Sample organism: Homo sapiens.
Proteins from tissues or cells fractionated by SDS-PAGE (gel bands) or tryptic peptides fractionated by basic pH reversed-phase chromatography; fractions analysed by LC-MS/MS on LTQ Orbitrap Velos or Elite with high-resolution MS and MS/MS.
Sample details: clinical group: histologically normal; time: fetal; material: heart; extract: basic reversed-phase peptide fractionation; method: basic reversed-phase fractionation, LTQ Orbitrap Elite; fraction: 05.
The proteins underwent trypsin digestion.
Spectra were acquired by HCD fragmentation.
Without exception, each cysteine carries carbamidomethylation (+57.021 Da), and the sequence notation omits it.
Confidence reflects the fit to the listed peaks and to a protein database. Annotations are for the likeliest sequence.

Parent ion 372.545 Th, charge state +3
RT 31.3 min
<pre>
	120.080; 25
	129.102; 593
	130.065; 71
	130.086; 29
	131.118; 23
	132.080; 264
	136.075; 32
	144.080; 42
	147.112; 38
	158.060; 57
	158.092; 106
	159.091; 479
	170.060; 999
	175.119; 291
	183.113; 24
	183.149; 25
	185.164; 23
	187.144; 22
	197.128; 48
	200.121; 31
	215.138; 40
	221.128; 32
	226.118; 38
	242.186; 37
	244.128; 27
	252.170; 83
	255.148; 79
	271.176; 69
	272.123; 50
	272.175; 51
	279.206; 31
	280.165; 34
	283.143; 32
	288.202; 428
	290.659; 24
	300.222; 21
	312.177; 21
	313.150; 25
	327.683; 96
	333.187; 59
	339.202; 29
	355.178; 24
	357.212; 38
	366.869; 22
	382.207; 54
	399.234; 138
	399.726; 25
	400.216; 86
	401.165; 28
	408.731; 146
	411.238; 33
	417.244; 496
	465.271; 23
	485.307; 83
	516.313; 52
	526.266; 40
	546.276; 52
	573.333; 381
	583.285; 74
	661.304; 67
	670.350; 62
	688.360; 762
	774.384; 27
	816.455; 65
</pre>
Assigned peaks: y1-NH3 (158.092), imm. W (159.091), y1 (175.119), y3-H2O++ (200.121), internal-LK (242.186), internal-KD (244.128), y2-NH3 (271.176), internal-DGV (272.123), a2 (272.175), y2 (288.202), internal-LKD (357.212), p-NH3+++ (366.869), y3-H2O (399.234), y7-H2O++ (399.726), y3-NH3 (400.216), internal-DGVE (401.165), y7++ (408.731), b3-NH3 (411.238), y3 (417.244), y8++ (465.271), y4 (516.313), b4-NH3 (526.266), y5 (573.333), b5-NH3 (583.285), y6-H2O (670.350), y6 (688.360), y7 (816.455)
Top candidate: WLKDGVELR
Confidence: 50%
Next best: WLKDGVEIR, 50%
Measured neutral mass: 1114.613 Da